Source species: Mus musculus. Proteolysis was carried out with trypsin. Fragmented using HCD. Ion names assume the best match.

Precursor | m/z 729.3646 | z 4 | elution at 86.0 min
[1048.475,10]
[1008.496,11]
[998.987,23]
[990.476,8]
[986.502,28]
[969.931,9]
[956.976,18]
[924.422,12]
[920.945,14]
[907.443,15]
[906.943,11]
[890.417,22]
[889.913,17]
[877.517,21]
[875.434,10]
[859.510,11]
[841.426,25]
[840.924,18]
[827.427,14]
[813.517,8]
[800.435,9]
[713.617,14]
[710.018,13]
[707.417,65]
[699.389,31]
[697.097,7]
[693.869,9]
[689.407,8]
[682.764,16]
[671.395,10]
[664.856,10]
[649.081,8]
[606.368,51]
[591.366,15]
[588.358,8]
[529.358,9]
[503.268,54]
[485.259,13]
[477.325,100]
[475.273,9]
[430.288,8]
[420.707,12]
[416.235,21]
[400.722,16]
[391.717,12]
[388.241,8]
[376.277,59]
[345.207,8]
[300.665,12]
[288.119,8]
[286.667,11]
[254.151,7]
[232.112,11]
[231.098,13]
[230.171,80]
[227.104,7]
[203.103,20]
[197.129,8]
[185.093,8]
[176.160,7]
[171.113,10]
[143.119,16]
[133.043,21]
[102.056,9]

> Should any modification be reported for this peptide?
Yes, the peptide carries a TMT 6/10/11-plex tag on the N-terminus, phosphorylation on S13, carbamidomethylation on C16 and a TMT 6/10/11-plex tag on K23.

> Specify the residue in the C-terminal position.
Lysine, i.e. K.

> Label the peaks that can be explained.
- y1, 376.277
- y2, 477.325
- y3, 606.368
- y4, 707.417
- y6, 877.517
- b2, 416.235
- b3, 503.268
- b5, 699.389
- b6, 800.435
- b8, 986.502
- b11++, 664.856
- b15++, 889.913
- b16++, 969.931
- y3-H2O, 588.358
- y4-H2O, 689.407
- y4-H2O++, 345.207
- y6-H2O, 859.510
- b3-H2O, 485.259
- b15-H3PO4++, 840.924
- b16-H3PO4++, 920.945
- b18-H3PO4++, 998.987
- a2, 388.241
- a3, 475.273
- a5, 671.395
- internal GL-CO, 143.119
- internal GL, 171.113
- internal SP, 185.093
- internal PV, 197.129
- internal TE-CO, 203.103
- internal PE, 227.104
- internal TE, 231.098
- internal TAD, 288.119
- E immonium, 102.056
- C(cam) immonium, 133.043
- intact tag, 230.171
- b15-H3PO4++ 13C, 841.426
- b15++ 13C, 890.417

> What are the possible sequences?
(+229.16)-GESPVTADVSRGS(+79.97)PEC(+57.02)VGLTETK(+229.16) - strong

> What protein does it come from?
Stromal interaction molecule 2 (Stim2, P83093), residues 638 to 660.

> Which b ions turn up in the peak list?
b2, b3, b5, b6, b8, b11, b15 and b16.